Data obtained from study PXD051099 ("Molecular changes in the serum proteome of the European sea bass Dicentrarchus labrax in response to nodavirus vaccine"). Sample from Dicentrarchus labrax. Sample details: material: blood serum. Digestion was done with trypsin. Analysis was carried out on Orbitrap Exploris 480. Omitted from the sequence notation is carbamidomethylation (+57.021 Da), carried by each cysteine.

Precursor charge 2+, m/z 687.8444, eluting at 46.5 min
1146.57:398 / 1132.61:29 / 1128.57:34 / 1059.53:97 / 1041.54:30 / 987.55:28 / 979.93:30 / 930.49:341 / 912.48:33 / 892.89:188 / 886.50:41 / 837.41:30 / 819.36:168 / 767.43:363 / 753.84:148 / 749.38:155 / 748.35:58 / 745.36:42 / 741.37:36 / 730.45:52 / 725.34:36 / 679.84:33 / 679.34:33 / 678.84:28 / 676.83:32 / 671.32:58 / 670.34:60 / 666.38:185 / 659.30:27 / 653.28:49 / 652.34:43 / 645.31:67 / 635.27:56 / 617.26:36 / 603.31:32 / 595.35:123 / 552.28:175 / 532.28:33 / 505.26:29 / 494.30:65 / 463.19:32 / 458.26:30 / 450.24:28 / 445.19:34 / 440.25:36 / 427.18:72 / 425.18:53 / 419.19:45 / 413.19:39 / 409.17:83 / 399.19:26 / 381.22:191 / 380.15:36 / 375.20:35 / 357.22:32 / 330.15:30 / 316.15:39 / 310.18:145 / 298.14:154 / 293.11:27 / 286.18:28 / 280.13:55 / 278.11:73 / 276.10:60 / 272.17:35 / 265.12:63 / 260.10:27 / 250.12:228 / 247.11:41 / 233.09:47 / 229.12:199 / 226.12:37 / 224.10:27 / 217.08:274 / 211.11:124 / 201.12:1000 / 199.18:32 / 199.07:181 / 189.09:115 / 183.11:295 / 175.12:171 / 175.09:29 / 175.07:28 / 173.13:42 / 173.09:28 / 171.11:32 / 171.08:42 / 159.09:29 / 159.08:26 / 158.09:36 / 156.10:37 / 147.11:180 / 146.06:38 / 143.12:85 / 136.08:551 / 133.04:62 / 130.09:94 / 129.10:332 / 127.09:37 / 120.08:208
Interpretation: EVSEYTATIAYK (very strong, 99%)
Molecular formula: C62H95N13O22; Explained intensity: 58%; Protein match: Vitellogenin domain-containing protein (pum2, A0A8C4GTF6); Position in protein: 957-968; Protein's organism: Dicentrarchus labrax; Precursor neutral mass: 1373.674 Da; Order not fixed by the main ion series: E1-V2
What each peak is: 147.11 y1 | 310.18 y2 | 381.22 y3 | 494.30 y4 | 595.35 y5 | 666.38 y6 | 767.43 y7 | 930.49 y8 | 1059.53 y9 | 1146.57 y10 | 229.12 b2 | 316.15 b3 | 445.19 b4 | 129.10 y1-H2O | 130.09 y1-NH3 | 912.48 y8-H2O | 1128.57 y10-H2O | 211.11 b2-H2O | 298.14 b3-H2O | 427.18 b4-H2O | 201.12 a2 | 678.84 parent-H2O^2 | 173.09 TA internal | 189.09 SE-CO internal | 199.07 SE-H2O internal | 217.08 SE internal | 265.12 YT internal | 286.18 ATI internal | 293.11 EY internal | 357.22 ATIA internal | 380.15 SEY internal | 136.08 imm Y | 679.34 parent-H2O^2 isotope | 679.84 parent-H2O^2 2nd isotope